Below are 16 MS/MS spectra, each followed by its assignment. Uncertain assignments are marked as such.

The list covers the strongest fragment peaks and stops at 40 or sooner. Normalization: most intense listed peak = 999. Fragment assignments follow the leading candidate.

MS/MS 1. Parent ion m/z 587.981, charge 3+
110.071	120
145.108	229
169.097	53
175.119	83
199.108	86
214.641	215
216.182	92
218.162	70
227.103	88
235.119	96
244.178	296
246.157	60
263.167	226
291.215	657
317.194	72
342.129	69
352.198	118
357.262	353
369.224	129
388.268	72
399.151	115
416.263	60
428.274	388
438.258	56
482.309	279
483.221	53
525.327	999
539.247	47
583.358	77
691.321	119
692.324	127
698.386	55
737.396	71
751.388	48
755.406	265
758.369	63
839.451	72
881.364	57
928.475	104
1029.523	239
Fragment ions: imm. H = 110.071, tag ion = 145.108, PA internal = 169.097, PE-CO internal = 199.108, y2^2+ = 214.641, a1 = 216.182, PE internal = 227.103, PH internal = 235.119, b1 = 244.178, y3^2+ = 263.167, y1 = 291.215, PEN[Deamidated] internal = 342.129, b2 = 357.262, PEN[Deamidated]G internal = 399.151, y2 = 428.274, PAAQD internal = 483.221, y3 = 525.327, b4 = 583.358, b5 = 698.386, b6-H2O = 737.396, y5-NH3 = 751.388, b6 = 755.406, y6 = 839.451
Call: [iTRAQ4plex]-VIPEN[Deamidated]GPAAQDPHK[iTRAQ4plex]
Certainty: firm, 99%
Formula: C72[13C]6H124N20[15N]2O24 | Taxon: Mus musculus

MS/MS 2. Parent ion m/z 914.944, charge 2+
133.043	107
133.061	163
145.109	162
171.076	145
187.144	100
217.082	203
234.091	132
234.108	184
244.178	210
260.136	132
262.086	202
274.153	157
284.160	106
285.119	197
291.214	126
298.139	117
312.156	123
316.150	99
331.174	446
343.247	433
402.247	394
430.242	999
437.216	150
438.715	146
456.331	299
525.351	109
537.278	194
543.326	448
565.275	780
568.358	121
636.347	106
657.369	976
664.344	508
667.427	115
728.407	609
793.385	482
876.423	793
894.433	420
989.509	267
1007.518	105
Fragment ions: imm. C(cam) = 133.043, y1 = 133.061, tag ion = 145.109, y2-NH3 = 217.082, y2 = 234.108, b1 = 274.153, VDT-H2O internal = 298.139, VDT internal = 316.150, b2 = 437.216, a3 = 537.278, b3 = 565.275, a4 = 636.347, b4 = 664.344, b5 = 793.385, b6-H2O = 876.423, b6 = 894.433, b7-H2O = 989.509, b7 = 1007.518
Call: [iTRAQ4plex]-EYQVETIVDTLC[Carbamidomethyl]TN
Certainty: firm, 99%
Formula: C75[13C]3H125N18[15N]O29S | Taxon: Mus musculus | Specificity: one end was not made by the enzyme

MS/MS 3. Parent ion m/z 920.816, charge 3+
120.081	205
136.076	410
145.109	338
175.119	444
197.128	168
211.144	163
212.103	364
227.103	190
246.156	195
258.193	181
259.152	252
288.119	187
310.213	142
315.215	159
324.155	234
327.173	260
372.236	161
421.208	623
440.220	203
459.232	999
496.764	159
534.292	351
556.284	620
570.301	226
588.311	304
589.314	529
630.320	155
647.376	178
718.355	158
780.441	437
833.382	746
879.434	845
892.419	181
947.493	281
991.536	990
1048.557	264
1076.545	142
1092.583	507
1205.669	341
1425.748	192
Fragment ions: imm. F = 120.081, imm. Y = 136.076, tag ion = 145.109, y1 = 175.119, PI internal = 211.144, PN internal = 212.103, EP internal = 227.103, b1 = 259.152, TEG internal = 288.119, EPP internal = 324.155, EPPP internal = 421.208, b3 = 459.232, PPPEL internal = 534.292, b4 = 556.284, y4 = 570.301, PPPELL internal = 647.376, y6 = 780.441, b7 = 879.434, y8 = 991.536, y9 = 1092.583, y10 = 1205.669, y12 = 1425.748
Call: [iTRAQ4plex]-NAEPPPELLTEGYITPNPIFFTR
Certainty: firm, 99%
Formula: C126[13C]3H194N29[15N]O37 | Taxon: Mus musculus | Specificity: one end was not made by the enzyme

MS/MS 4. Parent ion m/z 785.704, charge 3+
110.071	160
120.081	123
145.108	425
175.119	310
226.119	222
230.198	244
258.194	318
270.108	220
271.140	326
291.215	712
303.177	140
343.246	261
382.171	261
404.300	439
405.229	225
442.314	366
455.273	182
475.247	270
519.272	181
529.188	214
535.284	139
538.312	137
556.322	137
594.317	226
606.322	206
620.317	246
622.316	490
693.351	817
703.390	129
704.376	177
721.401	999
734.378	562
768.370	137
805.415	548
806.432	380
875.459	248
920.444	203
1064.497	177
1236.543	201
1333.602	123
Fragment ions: imm. F = 120.081, tag ion = 145.108, y1 = 175.119, a1 = 230.198, b1 = 258.194, PGN[Deamidated] internal = 270.108, AGAA internal = 271.140, b3 = 475.247, PGN[Deamidated]GSD internal = 529.188, y5 = 535.284, a4 = 594.317, y6 = 606.322, b4 = 622.316, b5 = 693.351, y8 = 734.378, y9 = 805.415, b6 = 806.432, b7-H2O = 875.459, y10 = 920.444, y12 = 1064.497, y14 = 1236.543, y15 = 1333.602
Call: [iTRAQ4plex]-IGC[Carbamidomethyl]FALSEPGN[Deamidated]GSDAGAASTTAR
Certainty: good, 90%
Formula: C94[13C]3H155N28[15N]O37S | Taxon: Mus musculus

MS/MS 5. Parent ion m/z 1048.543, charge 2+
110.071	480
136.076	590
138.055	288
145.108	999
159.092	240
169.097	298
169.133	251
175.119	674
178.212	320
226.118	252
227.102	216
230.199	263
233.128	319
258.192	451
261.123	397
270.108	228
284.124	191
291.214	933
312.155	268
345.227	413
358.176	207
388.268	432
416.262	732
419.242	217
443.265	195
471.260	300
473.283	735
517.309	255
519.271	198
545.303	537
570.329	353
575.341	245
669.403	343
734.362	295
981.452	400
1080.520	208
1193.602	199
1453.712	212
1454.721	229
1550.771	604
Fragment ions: imm. Y = 136.076, tag ion = 145.108, y1 = 175.119, a1 = 230.199, b1 = 258.192, b2 = 345.227, PPY internal = 358.176, a3 = 388.268, b3 = 416.262, PPYL internal = 471.260, a4 = 517.309, y4 = 519.271, b4 = 545.303, PPYLV internal = 570.329, y8 = 981.452, y9 = 1080.520, y10 = 1193.602, y12 = 1453.712, y12 iso1 = 1454.721, y13 = 1550.771
Call: [iTRAQ4plex]-ISAEPPYLVTMTEVNMR at M+1
Certainty: firm, 99%
Formula: C89[13C]3H151N22[15N]O28S2 | Taxon: Mus musculus

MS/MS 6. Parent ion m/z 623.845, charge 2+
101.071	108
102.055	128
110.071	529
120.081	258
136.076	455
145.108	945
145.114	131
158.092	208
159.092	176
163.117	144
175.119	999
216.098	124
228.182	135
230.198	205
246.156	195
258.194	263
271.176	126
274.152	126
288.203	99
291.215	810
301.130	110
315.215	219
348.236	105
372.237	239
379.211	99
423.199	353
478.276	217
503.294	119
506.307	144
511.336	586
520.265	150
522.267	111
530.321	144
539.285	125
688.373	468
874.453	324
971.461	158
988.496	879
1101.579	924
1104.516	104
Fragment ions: imm. Q = 101.071, tag ion = 145.108, y1-NH3 = 158.092, imm. W = 159.092, y1 = 175.119, a1 = 230.198, b1 = 258.194, y2-NH3 = 271.176, y2 = 288.203, b2 = 372.237, y4 = 503.294, a3 = 530.321, y6 = 688.373, y7 = 874.453, y8-NH3 = 971.461, y8 = 988.496
Call: [iTRAQ4plex]-INWGQSQLR at M+1
Certainty: firm, 99%
Formula: C52[13C]3H88N17[15N]O15

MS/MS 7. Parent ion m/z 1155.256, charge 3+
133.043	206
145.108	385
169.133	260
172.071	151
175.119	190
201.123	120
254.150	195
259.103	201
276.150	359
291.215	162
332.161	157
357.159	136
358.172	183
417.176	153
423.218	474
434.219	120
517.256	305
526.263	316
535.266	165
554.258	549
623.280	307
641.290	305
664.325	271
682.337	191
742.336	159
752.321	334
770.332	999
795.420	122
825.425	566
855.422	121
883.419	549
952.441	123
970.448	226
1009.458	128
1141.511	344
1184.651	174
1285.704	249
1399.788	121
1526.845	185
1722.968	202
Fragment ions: imm. C(cam) = 133.043, tag ion = 145.108, GN internal = 172.071, y1 = 175.119, LS internal = 201.123, PVG internal = 254.150, SGN internal = 259.103, b1 = 276.150, PYA internal = 332.161, C[Carbamidomethyl]PV internal = 357.159, SGNV internal = 358.172, b2 = 423.218, a3 = 526.263, b3 = 554.258, b4-H2O = 623.280, b4 = 641.290, a5 = 742.336, b5-H2O = 752.321, b5 = 770.332, y7 = 825.425, a6 = 855.422, b6 = 883.419, b7-H2O = 952.441, b7 = 970.448, b8-H2O = 1009.458, b9 = 1141.511, y9 = 1184.651, y10 = 1285.704, y13 = 1526.845, y15 = 1722.968
Call: [iTRAQ4plex]-MFMSELSGNVIDIC[Carbamidomethyl]PVGALTSK[iTRAQ4plex]PYAFTAR
Certainty: firm, 99%
Formula: C149[13C]6H247N37[15N]2O44S3 | Taxon: Mus musculus

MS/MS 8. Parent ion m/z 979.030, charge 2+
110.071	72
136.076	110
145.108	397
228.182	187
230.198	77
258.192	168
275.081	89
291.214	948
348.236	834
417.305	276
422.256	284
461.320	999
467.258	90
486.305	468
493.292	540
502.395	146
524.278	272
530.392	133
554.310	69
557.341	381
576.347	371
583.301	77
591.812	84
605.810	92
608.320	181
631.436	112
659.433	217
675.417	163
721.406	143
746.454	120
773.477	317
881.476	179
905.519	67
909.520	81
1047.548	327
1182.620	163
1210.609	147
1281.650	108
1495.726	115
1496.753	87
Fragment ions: imm. Y = 136.076, tag ion = 145.108, NC[Carbamidomethyl] internal = 275.081, y1 = 291.214, y2 = 348.236, b1 = 417.305, y3 = 461.320, a2 = 502.395, b6^2+ = 524.278, b2 = 530.392, y4 = 576.347, y9-H2O^2+ = 583.301, b7^2+ = 605.810, a3 = 631.436, b3 = 659.433, y5 = 675.417, y6 = 746.454, b4 = 773.477, y7 = 909.520, b6 = 1047.548, a7 = 1182.620, b7 = 1210.609, b8 = 1281.650, b10 = 1495.726
Call: [iTRAQ4plex]-K[iTRAQ4plex]LENC[Carbamidomethyl]NYAVDLGK[iTRAQ4plex] at M+1
Certainty: firm, 99%
Formula: C77[13C]9H142N21[15N]3O25S | Taxon: Mus musculus

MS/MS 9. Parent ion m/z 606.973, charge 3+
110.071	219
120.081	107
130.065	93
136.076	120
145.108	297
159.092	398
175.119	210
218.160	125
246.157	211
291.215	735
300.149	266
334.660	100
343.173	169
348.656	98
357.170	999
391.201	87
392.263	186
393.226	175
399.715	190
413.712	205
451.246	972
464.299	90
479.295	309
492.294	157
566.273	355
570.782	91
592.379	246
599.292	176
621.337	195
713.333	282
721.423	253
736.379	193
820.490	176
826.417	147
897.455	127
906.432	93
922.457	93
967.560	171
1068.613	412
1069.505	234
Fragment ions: imm. H = 110.071, tag ion = 145.108, imm. W = 159.092, a1 = 218.160, b1 = 246.157, y1 = 291.215, b4^2+ = 300.149, b5-NH3^2+ = 348.656, b5^2+ = 357.170, b6^2+ = 413.712, y2 = 451.246, y3 = 566.273, b9^2+ = 570.782, b4 = 599.292, b5 = 713.333, y5 = 736.379, b6 = 826.417, b7 = 897.455, y6 = 922.457
Call: [iTRAQ4plex]-TTHDNLAWGLN[Deamidated]C[Carbamidomethyl]K[iTRAQ4plex]
Certainty: firm, 99%
Formula: C73[13C]6H123N21[15N]2O24S | Taxon: Mus musculus

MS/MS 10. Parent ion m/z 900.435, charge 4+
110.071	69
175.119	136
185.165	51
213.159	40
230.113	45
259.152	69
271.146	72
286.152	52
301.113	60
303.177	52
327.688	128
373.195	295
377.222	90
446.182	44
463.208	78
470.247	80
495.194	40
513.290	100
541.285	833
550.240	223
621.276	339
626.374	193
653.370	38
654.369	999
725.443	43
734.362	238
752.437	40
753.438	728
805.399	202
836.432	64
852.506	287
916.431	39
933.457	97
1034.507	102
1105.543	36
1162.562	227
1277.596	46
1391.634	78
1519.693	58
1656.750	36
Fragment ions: imm. H = 110.071, y1 = 175.119, IV-CO internal = 185.165, IV internal = 213.159, TQ internal = 230.113, b1 = 259.152, y2-NH3 = 286.152, N[Deamidated]GQ internal = 301.113, y2 = 303.177, b2 = 373.195, y3-NH3 = 446.182, y3 = 463.208, b3 = 470.247, DHQN internal = 495.194, a4 = 513.290, b4 = 541.285, y4 = 550.240, y5 = 621.276, a5 = 626.374, b5 = 654.369, a6 = 725.443, y6 = 734.362, b6 = 753.438, y7 = 805.399, b7 = 852.506, y8-NH3 = 916.431, y8 = 933.457, y9 = 1034.507, y10 = 1105.543, y11 = 1162.562, y12 = 1277.596, y13 = 1391.634, y14 = 1519.693, y15 = 1656.750
Call: [iTRAQ4plex]-NNPAIVVIGNN[Deamidated]GQINYDHQNDGATQALASC[Carbamidomethyl]QR at M+1
Certainty: tentative, 60%
Alternatives: [iTRAQ4plex]-NNPAIVVIGN[Deamidated]NGQINYDHQNDGATQALASC[Carbamidomethyl]QR at M+1 [speculative, 10%]; [iTRAQ4plex]-NNPAIVVIGNNGQIN[Deamidated]YDHQNDGATQALASC[Carbamidomethyl]QR at M+1 [speculative, 10%]; other [speculative, 20%]
Taxon: Mus musculus

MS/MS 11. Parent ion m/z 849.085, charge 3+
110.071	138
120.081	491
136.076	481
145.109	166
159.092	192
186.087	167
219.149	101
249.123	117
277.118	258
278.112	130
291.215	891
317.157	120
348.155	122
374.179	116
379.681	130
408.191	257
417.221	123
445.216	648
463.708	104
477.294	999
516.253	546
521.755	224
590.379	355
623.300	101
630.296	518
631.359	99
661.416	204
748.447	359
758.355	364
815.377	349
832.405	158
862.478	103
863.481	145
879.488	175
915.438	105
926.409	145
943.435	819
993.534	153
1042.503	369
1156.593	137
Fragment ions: imm. F = 120.081, imm. Y = 136.076, tag ion = 145.109, imm. W = 159.092, AN internal = 186.087, FE-CO internal = 249.123, FE internal = 277.118, YN internal = 278.112, y1 = 291.215, b2 = 317.157, FEA internal = 348.155, b3 = 374.179, a4 = 417.221, b4 = 445.216, y2 = 477.294, b5 = 516.253, y3 = 590.379, b6 = 630.296, y4 = 661.416, y5 = 748.447, b7 = 758.355, b8 = 815.377, y6 = 879.488, a9 = 915.438, b9-NH3 = 926.409, b9 = 943.435, y7 = 993.534, b10 = 1042.503, y8 = 1156.593
Call: [iTRAQ4plex]-GDGAANQGQVFEAYNMSALWK[iTRAQ4plex]
Certainty: firm, 99%
Formula: C107[13C]6H169N29[15N]2O34S | Taxon: Mus musculus | Specificity: one end was not made by the enzyme

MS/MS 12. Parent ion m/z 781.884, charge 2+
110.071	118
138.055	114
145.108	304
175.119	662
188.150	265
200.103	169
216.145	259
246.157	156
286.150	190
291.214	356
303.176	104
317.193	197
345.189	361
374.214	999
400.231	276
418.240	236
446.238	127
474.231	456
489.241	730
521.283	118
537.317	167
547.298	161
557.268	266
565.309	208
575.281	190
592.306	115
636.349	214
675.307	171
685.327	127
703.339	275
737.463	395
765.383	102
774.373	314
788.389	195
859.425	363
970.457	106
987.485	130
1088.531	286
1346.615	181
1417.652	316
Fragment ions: tag ion = 145.108, y1 = 175.119, a1 = 188.150, QA internal = 200.103, b1 = 216.145, y2-NH3 = 286.150, y2 = 303.176, a2 = 317.193, b2 = 345.189, y3 = 374.214, a3 = 446.238, b3 = 474.231, y4 = 489.241, b4-H2O = 557.268, b4 = 575.281, y6 = 675.307, b5-H2O = 685.327, b5 = 703.339, b6 = 774.373, y7 = 788.389, y8 = 859.425, y9-NH3 = 970.457, y9 = 987.485, y10 = 1088.531, y12 = 1346.615
Call: [iTRAQ4plex]-AEETQAIADDAQR at M+1
Certainty: firm, 99%
Formula: C60[13C]3H104N19[15N]O26 | Taxon: Mus musculus

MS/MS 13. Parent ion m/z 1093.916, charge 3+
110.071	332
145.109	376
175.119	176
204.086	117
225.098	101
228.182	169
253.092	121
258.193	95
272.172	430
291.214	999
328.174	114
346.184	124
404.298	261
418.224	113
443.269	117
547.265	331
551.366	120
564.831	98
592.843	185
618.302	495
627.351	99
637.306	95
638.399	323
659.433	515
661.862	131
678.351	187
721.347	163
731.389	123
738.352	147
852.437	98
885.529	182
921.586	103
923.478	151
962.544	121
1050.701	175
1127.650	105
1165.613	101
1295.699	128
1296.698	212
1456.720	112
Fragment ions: imm. H = 110.071, tag ion = 145.109, SH internal = 225.098, HD internal = 253.092, y1 = 291.214, y2 = 404.298, b5^2+ = 443.269, y3 = 551.366, b8^2+ = 592.843, b9-H2O^2+ = 627.351, y4 = 638.399, b3 = 659.433, b5 = 885.529, y7 = 921.586, b7 = 1127.650
Call: [iTRAQ4plex]-K[iTRAQ4plex]IEPELEGSSAVTSHDSSTN[Deamidated]GLISFIK[iTRAQ4plex]
Certainty: fair, 80%
Alternatives: [iTRAQ4plex]-K[iTRAQ4plex]IEPELEGSSAVTSHDSSTNGLISFIK[iTRAQ4plex] at M+1 [speculative, 10%]
Either deamidation, or the instrument picked a heavier isotope.
Taxon: Mus musculus

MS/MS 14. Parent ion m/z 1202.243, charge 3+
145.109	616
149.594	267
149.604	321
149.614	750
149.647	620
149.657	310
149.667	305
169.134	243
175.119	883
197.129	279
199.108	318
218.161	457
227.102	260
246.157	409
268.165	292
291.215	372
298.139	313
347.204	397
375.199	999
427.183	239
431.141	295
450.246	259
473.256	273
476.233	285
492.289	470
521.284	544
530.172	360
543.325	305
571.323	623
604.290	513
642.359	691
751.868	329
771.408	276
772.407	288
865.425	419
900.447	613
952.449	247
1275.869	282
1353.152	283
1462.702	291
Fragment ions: tag ion = 145.109, y1 = 175.119, a1 = 218.161, b1 = 246.157, PVA internal = 268.165, APE internal = 298.139, a2 = 347.204, b2 = 375.199, EGED internal = 431.141, a4 = 543.325, b4 = 571.323, b5 = 642.359, y12^2+ = 751.868, b6 = 771.408, b6 iso1 = 772.407, b7 = 900.447
Call: [iTRAQ4plex]-TEPVAEEGEDAVTMLSAPEALTEEEQEELRR at M+2
Certainty: fair, 80%
Alternatives: [iTRAQ4plex]-TEPVAEEGEDAVTMLSAPEALTEEEQ[Deamidated]EELRR at M+1 [speculative, 5%]
Either deamidation, or the instrument picked a heavier isotope.
Taxon: Mus musculus

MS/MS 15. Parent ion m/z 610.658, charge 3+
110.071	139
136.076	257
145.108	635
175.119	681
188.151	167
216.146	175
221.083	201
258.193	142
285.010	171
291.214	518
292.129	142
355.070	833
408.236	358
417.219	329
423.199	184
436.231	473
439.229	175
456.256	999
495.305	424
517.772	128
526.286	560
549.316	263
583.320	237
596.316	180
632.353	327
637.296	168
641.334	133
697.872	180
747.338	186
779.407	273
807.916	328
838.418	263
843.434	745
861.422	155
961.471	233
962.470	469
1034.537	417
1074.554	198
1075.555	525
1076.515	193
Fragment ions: imm. Y = 136.076, tag ion = 145.108, y1 = 175.119, a1 = 188.151, b1 = 216.146, a3 = 408.236, b3 = 436.231, y4-NH3 = 439.229, y4 = 456.256, y9-NH3^2+ = 517.772, y9^2+ = 526.286, b4 = 549.316, PVNRE internal = 596.316, b5-H2O = 632.353, y11^2+ = 641.334, y12^2+ = 697.872, b6 = 779.407, y14^2+ = 807.916, y7-NH3 = 838.418, y9-NH3 = 1034.537
Call: [iTRAQ4plex]-AGYLTEPVNREPPSR
Certainty: good, 90%
Formula: C77[13C]3H128N23[15N]O25 | Taxon: Mus musculus | Specificity: one end was not made by the enzyme

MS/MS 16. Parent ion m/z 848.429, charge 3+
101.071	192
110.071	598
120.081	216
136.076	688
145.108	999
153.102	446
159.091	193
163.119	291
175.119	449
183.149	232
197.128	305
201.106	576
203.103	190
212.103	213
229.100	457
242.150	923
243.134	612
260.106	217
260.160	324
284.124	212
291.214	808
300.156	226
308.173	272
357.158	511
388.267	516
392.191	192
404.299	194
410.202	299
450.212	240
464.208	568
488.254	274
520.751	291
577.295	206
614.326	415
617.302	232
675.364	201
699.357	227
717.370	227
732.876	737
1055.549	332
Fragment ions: imm. Q = 101.071, imm. Y = 136.076, tag ion = 145.108, y2-H2O = 242.150, y2-NH3 = 243.134, y2 = 260.160, b1 = 308.173, y4 = 488.254, y5 = 617.302, b6-H2O = 699.357, b6 = 717.370
Call: [iTRAQ4plex]-YPPGGTPLEVNK[iTRAQ4plex]DDPGEPMQL at M+1
Certainty: good, 85%
Alternatives: other [speculative, 15%]
Formula: C107[13C]6H176N26[15N]2O36S | Taxon: Mus musculus

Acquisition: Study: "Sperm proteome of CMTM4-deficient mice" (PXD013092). Taxonomy: Mus musculus. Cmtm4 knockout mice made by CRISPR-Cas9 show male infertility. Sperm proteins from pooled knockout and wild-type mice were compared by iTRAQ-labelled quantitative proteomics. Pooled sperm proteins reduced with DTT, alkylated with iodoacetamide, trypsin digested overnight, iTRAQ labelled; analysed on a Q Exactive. The enzyme used for digestion was trypsin. MS/MS acquired on Q Exactive.